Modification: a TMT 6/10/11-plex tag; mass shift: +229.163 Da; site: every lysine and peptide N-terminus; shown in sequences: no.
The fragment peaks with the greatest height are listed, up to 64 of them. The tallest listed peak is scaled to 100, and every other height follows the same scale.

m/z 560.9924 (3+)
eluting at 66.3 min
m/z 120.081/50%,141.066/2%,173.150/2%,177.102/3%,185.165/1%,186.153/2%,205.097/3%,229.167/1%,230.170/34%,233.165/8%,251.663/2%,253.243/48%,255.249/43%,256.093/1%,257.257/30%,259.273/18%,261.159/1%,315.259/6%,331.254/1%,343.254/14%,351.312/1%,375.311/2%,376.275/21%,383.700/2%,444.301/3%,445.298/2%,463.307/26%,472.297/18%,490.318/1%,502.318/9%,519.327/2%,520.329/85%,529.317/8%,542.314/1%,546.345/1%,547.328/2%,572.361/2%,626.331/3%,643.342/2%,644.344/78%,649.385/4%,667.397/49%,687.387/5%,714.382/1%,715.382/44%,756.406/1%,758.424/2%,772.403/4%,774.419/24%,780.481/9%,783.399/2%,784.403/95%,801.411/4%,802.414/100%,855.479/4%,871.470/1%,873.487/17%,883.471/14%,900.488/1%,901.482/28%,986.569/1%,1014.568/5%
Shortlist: {"LEGDASVLFGSK": 0.99}
Molecular formula: C70[13C]8H127N15[15N]2O23; Matched intensity: 80%; Bonds covered: 11 of 11; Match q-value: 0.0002; Neutral mass: 1679.955 Da
What each peak is: 120.08 [Imm-F], 177.10 [int. FG-CO], 205.10 [int. FG], 230.17 [intact tag], 233.17 [int. LF-CO], 251.66 [y3-H2O²⁺], 261.16 [int. LF], 315.26 [a1], 343.25 [b1], 376.28 [y1], 444.30 [a2], 445.30 [y2-H2O], 463.31 [y2], 472.30 [b2], 502.32 [y3-H2O], 520.33 [y3], 529.32 [b3], 626.33 [b4-H2O], 644.34 [b4], 649.39 [y4-H2O], 667.40 [y4], 687.39 [a5], 715.38 [b5], 774.42 [a6], 780.48 [y5], 784.40 [b6-H2O], 802.41 [b6], 873.49 [a7], 883.47 [b7-H2O], 901.48 [b7], 986.57 [a8], 1014.57 [b8]

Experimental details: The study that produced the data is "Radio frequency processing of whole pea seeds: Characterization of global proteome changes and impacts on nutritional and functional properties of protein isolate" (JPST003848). This sample is of Lathyrus oleraceus subsp. oleraceus origin. Enzyme used for proteolysis: trypsin. The spectra were recorded on Q Exactive.